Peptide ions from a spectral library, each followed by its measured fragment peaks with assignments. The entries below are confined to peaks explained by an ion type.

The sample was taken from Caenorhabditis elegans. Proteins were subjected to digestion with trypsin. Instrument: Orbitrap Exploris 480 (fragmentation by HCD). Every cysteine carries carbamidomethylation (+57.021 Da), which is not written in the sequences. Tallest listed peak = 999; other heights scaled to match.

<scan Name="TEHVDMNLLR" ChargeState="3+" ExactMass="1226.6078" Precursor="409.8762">
<mz>175.118 288.202 582.249 515.330 401.286 564.243 498.300 368.154 744.368 713.291 158.092 352.158 629.339 291.628 843.430 827.337 481.199 271.173</mz>
<y>999 694 536 397 392 298 257 193 154 153 147 142 142 135 86 84 82 73</y>
<label>"y1" "y2" "b5" "y4" "y3" "b5-H2O" "y4-NH3" "b3" "y6-NH3" "b6" "y1-NH3" "int(HVD)" "y5-NH3" "b5++" "y7-NH3" "b7" "int(EHVD)" "y2-NH3"</label>
</scan>
Conf.: 0.99